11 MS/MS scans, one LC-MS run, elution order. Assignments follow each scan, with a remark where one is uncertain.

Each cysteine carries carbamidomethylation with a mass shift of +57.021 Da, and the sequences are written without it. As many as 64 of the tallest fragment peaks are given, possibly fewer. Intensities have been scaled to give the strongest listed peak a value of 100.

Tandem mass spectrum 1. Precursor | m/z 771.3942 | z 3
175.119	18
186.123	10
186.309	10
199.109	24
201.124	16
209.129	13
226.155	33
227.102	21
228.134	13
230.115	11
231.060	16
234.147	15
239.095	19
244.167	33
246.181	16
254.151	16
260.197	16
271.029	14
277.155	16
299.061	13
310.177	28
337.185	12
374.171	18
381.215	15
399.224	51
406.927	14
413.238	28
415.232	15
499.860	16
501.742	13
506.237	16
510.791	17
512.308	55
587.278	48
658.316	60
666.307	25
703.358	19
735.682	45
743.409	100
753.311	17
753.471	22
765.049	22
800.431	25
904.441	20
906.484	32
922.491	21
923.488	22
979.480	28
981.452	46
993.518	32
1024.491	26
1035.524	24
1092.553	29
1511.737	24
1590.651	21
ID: KPEFVQAPQNHETTLEESVK isolated at M+1 (likely, 80%); else none of these (long shot, 20%)
Labelled peaks:
175.119	18	unknown
186.123	10	unknown
186.309	10	unknown
199.109	24	unknown
201.124	16	unknown
209.129	13	b2-NH3
226.155	33	b2
227.102	21	unknown
228.134	13	unknown
230.115	11	unknown
231.060	16	unknown
234.147	15	unknown
239.095	19	unknown
244.167	33	unknown
246.181	16	y2
254.151	16	unknown
260.197	16	unknown
271.029	14	unknown
277.155	16	unknown
299.061	13	unknown
310.177	28	unknown
337.185	12	b3-H2O
374.171	18	internal PEF
381.215	15	unknown
399.224	51	unknown
406.927	14	unknown
413.238	28	unknown
415.232	15	unknown
499.860	16	unknown
501.742	13	unknown
506.237	16	unknown
510.791	17	unknown
512.308	55	unknown
587.278	48	unknown
658.316	60	unknown
666.307	25	unknown
703.358	19	unknown
735.682	45	unknown
743.409	100	unknown
753.311	17	unknown
753.471	22	unknown
765.049	22	prec-H2O³⁺
800.431	25	b7
904.441	20	unknown
906.484	32	y8
922.491	21	unknown
923.488	22	unknown
979.480	28	unknown
981.452	46	unknown
993.518	32	unknown
1024.491	26	b18-H2O²⁺
1035.524	24	y9
1092.553	29	unknown
1511.737	24	y13
1590.651	21	unknown

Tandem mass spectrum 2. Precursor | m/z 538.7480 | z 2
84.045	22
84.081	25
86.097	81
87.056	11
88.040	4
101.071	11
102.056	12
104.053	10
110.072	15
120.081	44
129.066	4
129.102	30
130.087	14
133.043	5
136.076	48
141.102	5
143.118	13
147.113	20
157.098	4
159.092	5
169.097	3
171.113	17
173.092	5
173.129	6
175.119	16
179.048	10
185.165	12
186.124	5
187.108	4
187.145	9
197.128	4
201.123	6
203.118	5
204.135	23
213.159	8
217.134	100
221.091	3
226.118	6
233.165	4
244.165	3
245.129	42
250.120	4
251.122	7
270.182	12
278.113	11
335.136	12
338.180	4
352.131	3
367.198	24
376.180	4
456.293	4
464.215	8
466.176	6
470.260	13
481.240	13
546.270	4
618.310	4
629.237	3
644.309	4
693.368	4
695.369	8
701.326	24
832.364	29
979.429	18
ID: PFMGYNYGK (near certain, 99%)
Cleavages seen: 8 of 8
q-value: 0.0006
Labelled peaks:
84.045	22	unknown
84.081	25	K-NH3 immonium
86.097	81	unknown
87.056	11	N immonium
88.040	4	unknown
101.071	11	unknown
102.056	12	unknown
104.053	10	M immonium
110.072	15	unknown
120.081	44	F immonium
129.066	4	unknown
129.102	30	y1-H2O
130.087	14	y1-NH3
133.043	5	unknown
136.076	48	Y immonium
141.102	5	unknown
143.118	13	unknown
147.113	20	y1
157.098	4	unknown
159.092	5	unknown
169.097	3	unknown
171.113	17	unknown
173.092	5	unknown
173.129	6	unknown
175.119	16	unknown
179.048	10	unknown
185.165	12	unknown
186.124	5	y2-H2O
187.108	4	y2-NH3
187.145	9	unknown
197.128	4	unknown
201.123	6	unknown
203.118	5	unknown
204.135	23	y2
213.159	8	unknown
217.134	100	a2
221.091	3	internal GY
226.118	6	unknown
233.165	4	unknown
244.165	3	unknown
245.129	42	b2
250.120	4	internal YN-CO
251.122	7	unknown
270.182	12	unknown
278.113	11	internal YN
335.136	12	internal GYN
338.180	4	unknown
352.131	3	internal MGY
367.198	24	y3
376.180	4	unknown
456.293	4	unknown
464.215	8	y4-NH3
466.176	6	internal MGYN
470.260	13	unknown
481.240	13	y4
546.270	4	unknown
618.310	4	unknown
629.237	3	unknown
644.309	4	y5
693.368	4	unknown
695.369	8	unknown
701.326	24	y6
832.364	29	y7
979.429	18	y8

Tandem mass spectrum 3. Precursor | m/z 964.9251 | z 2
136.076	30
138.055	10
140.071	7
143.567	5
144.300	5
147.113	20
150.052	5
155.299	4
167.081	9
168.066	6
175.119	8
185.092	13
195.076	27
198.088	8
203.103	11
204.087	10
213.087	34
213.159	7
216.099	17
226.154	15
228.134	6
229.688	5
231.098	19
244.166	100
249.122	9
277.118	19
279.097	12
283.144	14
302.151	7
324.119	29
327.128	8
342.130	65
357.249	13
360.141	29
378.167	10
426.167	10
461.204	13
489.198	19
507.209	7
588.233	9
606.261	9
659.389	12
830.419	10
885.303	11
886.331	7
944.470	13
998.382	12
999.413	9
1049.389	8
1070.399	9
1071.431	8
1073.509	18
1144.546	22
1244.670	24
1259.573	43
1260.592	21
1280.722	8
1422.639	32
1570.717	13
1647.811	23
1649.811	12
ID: ETEFYDAENQEN[Deamidated]TIPK (toss-up, 55%); else ETEFYDAENQ[Deamidated]ENTIPK (long shot, 30%); else ETEFYDAEN[Deamidated]QENTIPK (long shot, 10%)
Too few site-determining ions to place the modification firmly.
Labelled peaks for the leading candidate:
136.076	30	Y immonium
138.055	10	unknown
140.071	7	unknown
143.567	5	unknown
144.300	5	unknown
147.113	20	y1
150.052	5	unknown
155.299	4	unknown
167.081	9	unknown
168.066	6	unknown
175.119	8	unknown
185.092	13	unknown
195.076	27	unknown
198.088	8	unknown
203.103	11	a2
204.087	10	unknown
213.087	34	b2-H2O
213.159	7	unknown
216.099	17	unknown
226.154	15	y2-H2O
228.134	6	unknown
229.688	5	unknown
231.098	19	b2
244.166	100	y2
249.122	9	internal EF-CO
277.118	19	internal EF
279.097	12	internal YD
283.144	14	unknown
302.151	7	unknown
324.119	29	unknown
327.128	8	unknown
342.130	65	b3-H2O
357.249	13	y3
360.141	29	b3
378.167	10	internal TEF
426.167	10	internal FYD
461.204	13	unknown
489.198	19	b4-H2O
507.209	7	b4
588.233	9	unknown
606.261	9	unknown
659.389	12	unknown
830.419	10	y7
885.303	11	unknown
886.331	7	unknown
944.470	13	y8
998.382	12	unknown
999.413	9	unknown
1049.389	8	unknown
1070.399	9	unknown
1071.431	8	unknown
1073.509	18	y9
1144.546	22	y10
1244.670	24	unknown
1259.573	43	y11
1260.592	21	unknown
1280.722	8	unknown
1422.639	32	y12
1570.717	13	unknown
1647.811	23	unknown
1649.811	12	unknown

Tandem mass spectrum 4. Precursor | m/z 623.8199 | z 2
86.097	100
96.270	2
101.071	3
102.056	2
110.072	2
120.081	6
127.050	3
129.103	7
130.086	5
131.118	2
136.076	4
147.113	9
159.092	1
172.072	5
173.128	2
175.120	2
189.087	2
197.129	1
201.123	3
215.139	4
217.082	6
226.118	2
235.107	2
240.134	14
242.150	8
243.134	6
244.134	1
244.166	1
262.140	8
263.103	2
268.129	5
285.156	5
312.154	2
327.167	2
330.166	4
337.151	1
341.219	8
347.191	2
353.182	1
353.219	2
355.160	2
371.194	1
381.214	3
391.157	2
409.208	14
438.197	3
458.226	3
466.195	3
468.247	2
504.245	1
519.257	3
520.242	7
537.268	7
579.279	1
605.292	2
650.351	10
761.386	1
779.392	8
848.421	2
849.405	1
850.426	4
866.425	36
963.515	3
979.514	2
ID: N[Ammonia-loss]GLISELQFDK (long shot, 35%); else none of these (likely, 65%)
Labelled peaks:
86.097	100	L/I immonium
96.270	2	unknown
101.071	3	Q immonium
102.056	2	E immonium
110.072	2	unknown
120.081	6	F immonium
127.050	3	a2
129.103	7	y1-H2O
130.086	5	y1-NH3
131.118	2	unknown
136.076	4	unknown
147.113	9	y1
159.092	1	unknown
172.072	5	unknown
173.128	2	internal IS-CO
175.120	2	unknown
189.087	2	internal SE-CO
197.129	1	unknown
201.123	3	internal IS
215.139	4	internal EL-CO
217.082	6	internal SE
226.118	2	unknown
235.107	2	internal FD-CO
240.134	14	a3
242.150	8	internal LQ
243.134	6	internal EL
244.134	1	unknown
244.166	1	unknown
262.140	8	y2
263.103	2	internal FD
268.129	5	b3
285.156	5	unknown
312.154	2	internal ISE-H2O
327.167	2	unknown
330.166	4	internal ISE
337.151	1	unknown
341.219	8	unknown
347.191	2	unknown
353.182	1	internal ELQ-H2O
353.219	2	a4
355.160	2	unknown
371.194	1	internal ELQ
381.214	3	b4
391.157	2	unknown
409.208	14	y3
438.197	3	unknown
458.226	3	internal SELQ
466.195	3	unknown
468.247	2	b5
504.245	1	internal LQFD
519.257	3	y4-H2O
520.242	7	y4-NH3
537.268	7	y4
579.279	1	b6-H2O
605.292	2	unknown
650.351	10	y5
761.386	1	y6-H2O
779.392	8	y6
848.421	2	y7-H2O
849.405	1	y7-NH3
850.426	4	unknown
866.425	36	y7
963.515	3	unknown
979.514	2	y8

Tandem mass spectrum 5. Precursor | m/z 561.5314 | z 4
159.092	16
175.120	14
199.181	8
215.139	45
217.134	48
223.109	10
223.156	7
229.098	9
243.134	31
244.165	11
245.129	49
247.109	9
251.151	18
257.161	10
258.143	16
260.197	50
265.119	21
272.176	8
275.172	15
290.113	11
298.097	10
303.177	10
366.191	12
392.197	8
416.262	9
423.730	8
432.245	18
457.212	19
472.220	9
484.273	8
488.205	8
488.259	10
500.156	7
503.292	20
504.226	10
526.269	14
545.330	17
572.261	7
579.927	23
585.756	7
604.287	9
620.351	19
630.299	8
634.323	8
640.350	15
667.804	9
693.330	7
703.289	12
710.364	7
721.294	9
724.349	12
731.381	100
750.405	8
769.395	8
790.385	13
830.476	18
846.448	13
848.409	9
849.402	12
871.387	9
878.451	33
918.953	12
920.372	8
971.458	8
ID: AGGNIMHLITDFSDEHTVQR isolated at M+2 (very likely, 85%); else IEYSGICHSDLHVWLGDLK isolated at M+1 (long shot, 10%)
Another sequence also explains some of the peaks.
Cleavages seen: 9 of 19
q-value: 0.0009
Labelled peaks for the leading candidate:
159.092	16	unknown
175.120	14	y1
199.181	8	unknown
215.139	45	unknown
217.134	48	unknown
223.109	10	unknown
223.156	7	unknown
229.098	9	unknown
243.134	31	unknown
244.165	11	unknown
245.129	49	unknown
247.109	9	unknown
251.151	18	unknown
257.161	10	unknown
258.143	16	unknown
260.197	50	unknown
265.119	21	unknown
272.176	8	unknown
275.172	15	unknown
290.113	11	unknown
298.097	10	unknown
303.177	10	y2
366.191	12	unknown
392.197	8	unknown
416.262	9	unknown
423.730	8	unknown
432.245	18	unknown
457.212	19	unknown
472.220	9	unknown
484.273	8	unknown
488.205	8	unknown
488.259	10	unknown
500.156	7	unknown
503.292	20	y4
504.226	10	unknown
526.269	14	unknown
545.330	17	unknown
572.261	7	unknown
579.927	23	unknown
585.756	7	unknown
604.287	9	unknown
620.351	19	unknown
630.299	8	unknown
634.323	8	unknown
640.350	15	y5
667.804	9	y11²⁺
693.330	7	unknown
703.289	12	unknown
710.364	7	unknown
721.294	9	unknown
724.349	12	y12²⁺
731.381	100	unknown
750.405	8	unknown
769.395	8	y6
790.385	13	unknown
830.476	18	unknown
846.448	13	unknown
848.409	9	unknown
849.402	12	y14²⁺
871.387	9	unknown
878.451	33	unknown
918.953	12	unknown
920.372	8	unknown
971.458	8	y8

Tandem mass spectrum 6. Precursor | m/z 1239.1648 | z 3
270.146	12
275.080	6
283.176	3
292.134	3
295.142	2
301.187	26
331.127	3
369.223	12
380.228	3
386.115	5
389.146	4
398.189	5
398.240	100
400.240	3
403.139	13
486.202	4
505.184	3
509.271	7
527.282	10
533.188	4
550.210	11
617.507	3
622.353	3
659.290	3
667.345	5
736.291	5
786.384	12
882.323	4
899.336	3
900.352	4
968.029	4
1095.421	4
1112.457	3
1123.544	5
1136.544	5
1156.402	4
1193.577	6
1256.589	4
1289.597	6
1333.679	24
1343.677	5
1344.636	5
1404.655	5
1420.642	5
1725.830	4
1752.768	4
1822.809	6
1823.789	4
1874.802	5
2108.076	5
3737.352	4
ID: CNQFWYGGCGGNDNNFASQDMCETICVEPPGK isolated at M+3 (likely, 70%); else CNQFWYGGCGGNDN[Deamidated]NFASQDMCETICVEPPGK isolated at M+2 (long shot, 5%); else CNQFWYGGCGGNDNN[Deamidated]FASQDMCETICVEPPGK isolated at M+2 (long shot, 5%); else CNQFWYGGCGGN[Deamidated]DNNFASQDMCETICVEPPGK isolated at M+2 (long shot, 5%)
A deamidated peptide is hard to tell from a heavier isotope of the unmodified one.
Labelled peaks for the leading candidate:
270.146	12	unknown
275.080	6	b2
283.176	3	y3-H2O
292.134	3	unknown
295.142	2	unknown
301.187	26	y3
331.127	3	internal SQD
369.223	12	unknown
380.228	3	y4-H2O
386.115	5	b3-NH3
389.146	4	unknown
398.189	5	unknown
398.240	100	y4
400.240	3	unknown
403.139	13	b3
486.202	4	internal CVEP
505.184	3	unknown
509.271	7	y5-H2O
527.282	10	y5
533.188	4	b4-NH3
550.210	11	b4
617.507	3	unknown
622.353	3	unknown
659.290	3	unknown
667.345	5	unknown
736.291	5	b5
786.384	12	y7
882.323	4	b6-NH3
899.336	3	b6
900.352	4	unknown
968.029	4	unknown
1095.421	4	unknown
1112.457	3	unknown
1123.544	5	unknown
1136.544	5	unknown
1156.402	4	b9-NH3
1193.577	6	unknown
1256.589	4	unknown
1289.597	6	y11
1333.679	24	unknown
1343.677	5	unknown
1344.636	5	unknown
1404.655	5	unknown
1420.642	5	y12
1725.830	4	unknown
1752.768	4	unknown
1822.809	6	unknown
1823.789	4	unknown
1874.802	5	unknown
2108.076	5	unknown
3737.352	4	unknown

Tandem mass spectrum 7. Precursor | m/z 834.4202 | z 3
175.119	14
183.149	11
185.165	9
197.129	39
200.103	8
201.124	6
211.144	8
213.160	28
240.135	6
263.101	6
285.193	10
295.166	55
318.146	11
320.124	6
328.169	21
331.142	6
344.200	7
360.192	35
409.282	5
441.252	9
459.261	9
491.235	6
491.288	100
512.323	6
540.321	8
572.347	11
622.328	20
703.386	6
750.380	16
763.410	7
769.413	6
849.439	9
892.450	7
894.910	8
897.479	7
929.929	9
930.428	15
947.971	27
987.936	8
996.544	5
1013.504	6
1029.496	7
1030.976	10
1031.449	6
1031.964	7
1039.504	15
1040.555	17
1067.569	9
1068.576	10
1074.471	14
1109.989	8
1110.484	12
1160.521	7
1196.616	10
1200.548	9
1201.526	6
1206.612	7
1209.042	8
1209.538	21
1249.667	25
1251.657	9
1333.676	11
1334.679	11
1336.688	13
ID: AAGIEYPGYMIHEAVQWSAIHR isolated at M+2 (very likely, 90%)
Cleavages seen: 10 of 21
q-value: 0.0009
Labelled peaks:
175.119	14	y1
183.149	11	unknown
185.165	9	unknown
197.129	39	unknown
200.103	8	b3
201.124	6	unknown
211.144	8	unknown
213.160	28	unknown
240.135	6	unknown
263.101	6	unknown
285.193	10	unknown
295.166	55	unknown
318.146	11	unknown
320.124	6	unknown
328.169	21	unknown
331.142	6	unknown
344.200	7	unknown
360.192	35	unknown
409.282	5	unknown
441.252	9	unknown
459.261	9	unknown
491.235	6	unknown
491.288	100	unknown
512.323	6	unknown
540.321	8	unknown
572.347	11	unknown
622.328	20	unknown
703.386	6	unknown
750.380	16	unknown
763.410	7	unknown
769.413	6	y6
849.439	9	unknown
892.450	7	unknown
894.910	8	unknown
897.479	7	y7
929.929	9	unknown
930.428	15	unknown
947.971	27	y16²⁺
987.936	8	unknown
996.544	5	y8
1013.504	6	unknown
1029.496	7	y17²⁺
1030.976	10	unknown
1031.449	6	unknown
1031.964	7	unknown
1039.504	15	unknown
1040.555	17	unknown
1067.569	9	y9
1068.576	10	y9 isotope
1074.471	14	unknown
1109.989	8	unknown
1110.484	12	unknown
1160.521	7	unknown
1196.616	10	y10
1200.548	9	unknown
1201.526	6	unknown
1206.612	7	unknown
1209.042	8	unknown
1209.538	21	unknown
1249.667	25	unknown
1251.657	9	unknown
1333.676	11	y11
1334.679	11	y11 isotope
1336.688	13	unknown

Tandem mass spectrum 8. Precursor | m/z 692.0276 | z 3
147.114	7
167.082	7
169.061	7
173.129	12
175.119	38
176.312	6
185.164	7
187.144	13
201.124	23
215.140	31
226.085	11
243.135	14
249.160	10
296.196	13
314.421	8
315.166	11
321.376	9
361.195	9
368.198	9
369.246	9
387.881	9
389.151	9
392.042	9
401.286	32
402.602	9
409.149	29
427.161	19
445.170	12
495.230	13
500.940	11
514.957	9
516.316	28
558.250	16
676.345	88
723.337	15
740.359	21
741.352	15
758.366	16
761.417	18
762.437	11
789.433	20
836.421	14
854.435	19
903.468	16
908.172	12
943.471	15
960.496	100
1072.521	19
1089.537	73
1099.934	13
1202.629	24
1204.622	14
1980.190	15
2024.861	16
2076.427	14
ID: ENNSLVTIIEGNICDIIR isolated at M+1 (near certain, 99%)
Cleavages seen: 12 of 17
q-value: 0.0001
Labelled peaks:
147.114	7	unknown
167.082	7	unknown
169.061	7	unknown
173.129	12	internal SL-CO
175.119	38	y1
176.312	6	unknown
185.164	7	unknown
187.144	13	internal TI-CO
201.124	23	internal SL
215.140	31	internal TI
226.085	11	b2-H2O
243.135	14	internal IE
249.160	10	unknown
296.196	13	unknown
314.421	8	unknown
315.166	11	internal NSL
321.376	9	unknown
361.195	9	unknown
368.198	9	unknown
369.246	9	unknown
387.881	9	unknown
389.151	9	internal ICD
392.042	9	unknown
401.286	32	y3
402.602	9	unknown
409.149	29	unknown
427.161	19	b4-H2O
445.170	12	b4
495.230	13	unknown
500.940	11	unknown
514.957	9	unknown
516.316	28	y4
558.250	16	b5
676.345	88	y5
723.337	15	unknown
740.359	21	b7-H2O
741.352	15	b7-NH3
758.366	16	b7
761.417	18	unknown
762.437	11	unknown
789.433	20	y6
836.421	14	unknown
854.435	19	b8-NH3
903.468	16	y7
908.172	12	unknown
943.471	15	y8-NH3
960.496	100	y8
1072.521	19	y9-NH3
1089.537	73	y9
1099.934	13	unknown
1202.629	24	y10
1204.622	14	unknown
1980.190	15	unknown
2024.861	16	unknown
2076.427	14	unknown

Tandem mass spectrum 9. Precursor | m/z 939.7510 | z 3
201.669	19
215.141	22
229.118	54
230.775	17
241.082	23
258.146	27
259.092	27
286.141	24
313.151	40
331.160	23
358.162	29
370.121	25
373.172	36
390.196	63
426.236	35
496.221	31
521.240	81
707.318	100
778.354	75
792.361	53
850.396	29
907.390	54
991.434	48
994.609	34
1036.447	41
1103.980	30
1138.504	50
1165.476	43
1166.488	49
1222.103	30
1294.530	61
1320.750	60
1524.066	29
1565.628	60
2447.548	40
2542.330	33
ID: LDESEAFQAFLGDVEEEEAWMNEK isolated at M+1 (near certain, 99%)
Cleavages seen: 13 of 23
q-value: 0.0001
Labelled peaks:
201.669	19	unknown
215.141	22	unknown
229.118	54	b2
230.775	17	unknown
241.082	23	internal EE-H2O
258.146	27	y2-H2O
259.092	27	internal EE
286.141	24	internal LGD
313.151	40	unknown
331.160	23	unknown
358.162	29	b3
370.121	25	unknown
373.172	36	y3-NH3
390.196	63	y3
426.236	35	unknown
496.221	31	unknown
521.240	81	y4
707.318	100	y5
778.354	75	y6
792.361	53	unknown
850.396	29	unknown
907.390	54	y7
991.434	48	b9
994.609	34	unknown
1036.447	41	y8
1103.980	30	unknown
1138.504	50	b10
1165.476	43	y9
1166.488	49	y9 isotope
1222.103	30	unknown
1294.530	61	y10
1320.750	60	unknown
1524.066	29	unknown
1565.628	60	y13
2447.548	40	unknown
2542.330	33	unknown

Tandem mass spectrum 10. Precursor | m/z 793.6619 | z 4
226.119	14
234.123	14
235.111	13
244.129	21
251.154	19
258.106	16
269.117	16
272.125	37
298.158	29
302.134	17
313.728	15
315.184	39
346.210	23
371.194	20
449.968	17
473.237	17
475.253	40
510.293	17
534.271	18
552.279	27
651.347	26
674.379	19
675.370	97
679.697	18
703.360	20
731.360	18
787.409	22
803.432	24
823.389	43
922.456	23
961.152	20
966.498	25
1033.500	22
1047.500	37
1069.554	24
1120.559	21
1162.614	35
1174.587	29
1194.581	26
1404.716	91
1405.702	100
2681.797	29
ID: DGVDSVIHVLSDTIWKPIFDEQSLEQAK isolated at M+2 (very likely, 90%)
Cleavages seen: 10 of 27
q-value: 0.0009
Labelled peaks:
226.119	14	unknown
234.123	14	unknown
235.111	13	unknown
244.129	21	a3
251.154	19	unknown
258.106	16	unknown
269.117	16	unknown
272.125	37	b3
298.158	29	unknown
302.134	17	internal VDS
313.728	15	unknown
315.184	39	unknown
346.210	23	y3
371.194	20	internal LEQ
449.968	17	unknown
473.237	17	unknown
475.253	40	y4
510.293	17	unknown
534.271	18	unknown
552.279	27	unknown
651.347	26	unknown
674.379	19	unknown
675.370	97	y6
679.697	18	unknown
703.360	20	unknown
731.360	18	unknown
787.409	22	unknown
803.432	24	y7
823.389	43	b8
922.456	23	b9
961.152	20	unknown
966.498	25	unknown
1033.500	22	unknown
1047.500	37	y9
1069.554	24	unknown
1120.559	21	unknown
1162.614	35	unknown
1174.587	29	unknown
1194.581	26	y10
1404.716	91	y12
1405.702	100	unknown
2681.797	29	unknown

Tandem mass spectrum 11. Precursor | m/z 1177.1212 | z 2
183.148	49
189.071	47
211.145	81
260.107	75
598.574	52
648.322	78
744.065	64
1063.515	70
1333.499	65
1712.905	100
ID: GMAAPLVGVSPLFAVFFGGCAVGK isolated at M+1 (toss-up, 60%); else none of these (toss-up, 40%)
Labelled peaks:
183.148	49	internal PL-CO
189.071	47	b2
211.145	81	internal PL
260.107	75	b3
598.574	52	unknown
648.322	78	y7
744.065	64	unknown
1063.515	70	unknown
1333.499	65	unknown
1712.905	100	y17

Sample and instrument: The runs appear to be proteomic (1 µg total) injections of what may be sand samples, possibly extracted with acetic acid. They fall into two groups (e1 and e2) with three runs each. The digesting enzyme was trypsin. The fragments were produced by HCD.